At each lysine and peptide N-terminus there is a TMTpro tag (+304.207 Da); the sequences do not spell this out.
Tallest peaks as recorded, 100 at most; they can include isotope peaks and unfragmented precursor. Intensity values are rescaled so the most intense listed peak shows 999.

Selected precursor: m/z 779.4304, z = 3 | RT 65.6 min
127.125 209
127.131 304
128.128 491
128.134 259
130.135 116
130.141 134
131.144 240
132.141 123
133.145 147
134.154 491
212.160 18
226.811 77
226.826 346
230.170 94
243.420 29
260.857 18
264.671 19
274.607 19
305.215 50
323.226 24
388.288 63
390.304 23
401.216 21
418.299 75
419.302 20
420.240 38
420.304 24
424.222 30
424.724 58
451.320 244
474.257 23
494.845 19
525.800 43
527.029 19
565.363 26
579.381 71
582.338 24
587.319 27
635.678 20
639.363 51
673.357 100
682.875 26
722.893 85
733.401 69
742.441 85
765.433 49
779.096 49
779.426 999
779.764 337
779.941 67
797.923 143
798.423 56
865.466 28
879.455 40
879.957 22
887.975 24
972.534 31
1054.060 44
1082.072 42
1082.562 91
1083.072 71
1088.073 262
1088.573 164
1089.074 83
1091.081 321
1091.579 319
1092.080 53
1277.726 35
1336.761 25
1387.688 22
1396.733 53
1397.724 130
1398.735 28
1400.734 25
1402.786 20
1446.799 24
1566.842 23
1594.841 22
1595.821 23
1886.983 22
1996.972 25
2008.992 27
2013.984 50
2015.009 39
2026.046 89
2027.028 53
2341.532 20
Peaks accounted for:
127.13: tag reporter
127.13: tag reporter
128.13: tag reporter
128.13: tag reporter
130.14: tag reporter
130.14: tag reporter
131.14: tag reporter
132.14: tag reporter
133.15: tag reporter
134.15: tag reporter
305.22: tag ion
323.23: b3++
390.30: a1
418.30: b1
419.30: b1 isotope
451.32: y1
525.80: b6++
579.38: y2
582.34: b7++
639.36: b8++
682.88: b9++
733.40: b10++
742.44: y3
779.43: prec+++
779.76: prec+++ isotope
797.92: b11++
798.42: b11++ isotope
879.46: b12++
879.96: b12++ isotope
972.53: y5
1277.73: b8
1397.72: y9-H2O
1398.74: y9-H2O isotope
1566.84: a11
1594.84: b11
Sequence: LARFEELNSTEYQK (very strong)
PTMs: only the fixed ones; Formula: C92[13C]14H168N22[15N]4O32; Calculated mass: 2335.2669 Da; Precursor error: +1.1 ppm; Matched intensity: 61%; Order not fixed by the main ion series: A2-R3, F4-E6

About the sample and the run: The proteins were cleaved with trypsin. What were the spectra measured on? Orbitrap Fusion Lumos.